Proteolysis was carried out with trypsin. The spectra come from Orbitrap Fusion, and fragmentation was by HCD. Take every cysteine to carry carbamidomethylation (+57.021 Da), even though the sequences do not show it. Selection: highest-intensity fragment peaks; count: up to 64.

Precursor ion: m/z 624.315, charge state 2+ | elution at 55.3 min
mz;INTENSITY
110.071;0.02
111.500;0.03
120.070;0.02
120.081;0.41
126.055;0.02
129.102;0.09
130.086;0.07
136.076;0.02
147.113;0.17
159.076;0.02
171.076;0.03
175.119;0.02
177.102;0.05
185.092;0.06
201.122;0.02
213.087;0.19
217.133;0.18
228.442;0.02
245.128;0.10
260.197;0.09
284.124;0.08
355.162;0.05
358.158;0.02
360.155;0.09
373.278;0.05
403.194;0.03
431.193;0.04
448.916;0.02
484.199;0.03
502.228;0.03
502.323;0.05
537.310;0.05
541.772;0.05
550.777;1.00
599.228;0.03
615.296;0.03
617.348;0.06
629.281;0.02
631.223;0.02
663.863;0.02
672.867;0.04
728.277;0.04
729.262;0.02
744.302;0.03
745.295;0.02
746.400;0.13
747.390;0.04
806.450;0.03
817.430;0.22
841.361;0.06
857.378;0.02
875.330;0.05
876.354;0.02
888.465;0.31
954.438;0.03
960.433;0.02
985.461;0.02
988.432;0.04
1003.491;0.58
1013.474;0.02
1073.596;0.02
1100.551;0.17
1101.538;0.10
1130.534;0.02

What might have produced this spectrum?
* FPDAAEDELLK (confidence 0.90)

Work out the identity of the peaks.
{"147.113": "y1 +K", "260.197": "y2 +L", "373.278": "y3 +L", "502.323": "y4 +E", "617.348": "y5 +D", "746.400": "y6 +E", "817.430": "y7 +A", "888.465": "y8 +A", "1003.491": "y9 +D", "1100.551": "y10 +P", "550.777": "y10++", "245.128": "b2 +FP", "360.155": "b3 +D", "431.193": "b4 +A", "502.228": "b5 +A", "875.330": "b8 +EDE", "988.432": "b9 +L", "129.102": "y1-H2O", "130.086": "y1-NH3", "541.772": "y10-H2O++", "217.133": "a2", "403.194": "a4", "960.433": "a9", "185.092": "PD-CO internal", "213.087": "PD internal", "284.124": "PDA internal", "355.162": "PDAA internal", "358.158": "DEL internal", "599.228": "PDAAED internal", "120.081": "immonium F"}

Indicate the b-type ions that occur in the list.
b2, b3, b4, b5, b8 and b9.

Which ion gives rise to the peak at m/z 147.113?
Ion: y1. m/z: 147.113. Corresponds to the last residue (K), charge 1+.

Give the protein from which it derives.
IQ motif containing GTPase activating protein 1 (Iqgap1, A0A8I6AJK7), residues 1294 to 1304.